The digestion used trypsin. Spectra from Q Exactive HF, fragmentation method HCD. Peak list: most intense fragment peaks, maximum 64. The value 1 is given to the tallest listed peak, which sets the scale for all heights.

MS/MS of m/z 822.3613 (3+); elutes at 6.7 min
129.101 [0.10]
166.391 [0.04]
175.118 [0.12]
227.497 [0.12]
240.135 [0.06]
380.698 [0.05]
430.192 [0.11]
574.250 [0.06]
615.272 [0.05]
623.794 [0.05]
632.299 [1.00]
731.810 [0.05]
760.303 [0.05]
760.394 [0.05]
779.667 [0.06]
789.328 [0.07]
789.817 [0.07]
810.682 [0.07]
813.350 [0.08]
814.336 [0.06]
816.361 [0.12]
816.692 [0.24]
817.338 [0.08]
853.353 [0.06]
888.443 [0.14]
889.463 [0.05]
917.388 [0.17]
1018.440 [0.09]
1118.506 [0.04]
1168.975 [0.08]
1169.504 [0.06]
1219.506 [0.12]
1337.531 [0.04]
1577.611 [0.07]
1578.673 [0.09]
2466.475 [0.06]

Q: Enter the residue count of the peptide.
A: The peptide is 23 residues long.

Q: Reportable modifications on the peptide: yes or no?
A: No, there is none to report.

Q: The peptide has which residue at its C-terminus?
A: Arginine (R).

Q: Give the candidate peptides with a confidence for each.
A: KGEDGSGEKSEDQDDQKPGSSER
Assignment confidence: near certain, 99%

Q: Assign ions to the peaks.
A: 175.12 = y1, 380.70 = y7²⁺, 430.19 = b4, 574.25 = b6, 615.27 = y6-NH3, 623.79 = y11²⁺, 632.30 = y6, 731.81 = b14²⁺, 760.30 = b8, 760.39 = y7, 789.33 = b15²⁺, 816.36 = p-H2O³⁺, 816.69 = p-NH3³⁺, 853.35 = b16²⁺, 888.44 = y8, 917.39 = b17²⁺, 1018.44 = y19²⁺, 1118.51 = y10, 1168.98 = y22²⁺, 1219.51 = b12, 1577.61 = b15

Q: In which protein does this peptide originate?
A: Scaffold attachment factor B (SAFB, A0AAF6DM79), residues 585 to 607 (other genes whose proteins hold it: 1).

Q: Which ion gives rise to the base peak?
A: The identity of the m/z 632.299 peak is y6: the last 6 residues (PGSSER), charge 1+.